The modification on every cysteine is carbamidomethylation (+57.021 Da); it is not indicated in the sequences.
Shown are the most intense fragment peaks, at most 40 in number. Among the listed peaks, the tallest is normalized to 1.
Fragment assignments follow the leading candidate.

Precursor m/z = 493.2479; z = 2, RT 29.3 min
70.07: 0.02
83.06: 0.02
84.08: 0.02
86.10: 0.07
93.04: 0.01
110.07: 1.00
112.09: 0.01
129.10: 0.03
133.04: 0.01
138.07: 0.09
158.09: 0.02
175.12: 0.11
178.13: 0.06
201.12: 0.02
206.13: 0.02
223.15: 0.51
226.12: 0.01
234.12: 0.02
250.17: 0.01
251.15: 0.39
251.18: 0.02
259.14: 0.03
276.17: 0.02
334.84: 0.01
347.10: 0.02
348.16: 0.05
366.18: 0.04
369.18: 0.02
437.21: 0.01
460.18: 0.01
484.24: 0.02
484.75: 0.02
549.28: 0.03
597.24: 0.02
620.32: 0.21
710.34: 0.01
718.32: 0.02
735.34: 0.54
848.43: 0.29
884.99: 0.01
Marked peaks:
- Imm-L/I, 86.10
- Imm-H, 110.07
- Imm-R-NH3, 112.09
- Imm-C(cam), 133.04
- y1-NH3+, 158.09
- y1+, 175.12
- a2+, 223.15
- b2+, 251.15
- y2-NH3+, 259.14
- y2+, 276.17
- DAC internal, 347.10
- b3-H2O+, 348.16
- b3+, 366.18
- b4+, 437.21
- LDAC internal, 460.18
- precursor-H2O++, 484.24
- precursor-H2O++ iso1, 484.75
- y4+, 549.28
- b5+, 597.24
- y5+, 620.32
- y6-NH3+, 718.32
- y6+, 735.34
- y7+, 848.43
Putative peptide: HLDACITR
Match confidence: high
Protein match: PTS system glucose-specific transporter subunit IICBA (BATR1942_04710, A0ABM5LVL4); Protein positions: 457-464; Protein's organism: Bacillus atrophaeus; Observed mass: 984.481 Da; Residues the ladder does not order: none

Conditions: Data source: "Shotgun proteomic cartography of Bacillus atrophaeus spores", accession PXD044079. The origin of the sample is Bacillus atrophaeus ATCC 9372. Sample conditions: strain: ATCC 9372; material: spores; extract: SDS-PAGE single band, trypsin digest. The sample was digested using trypsin. These spectra were measured on Q Exactive HF.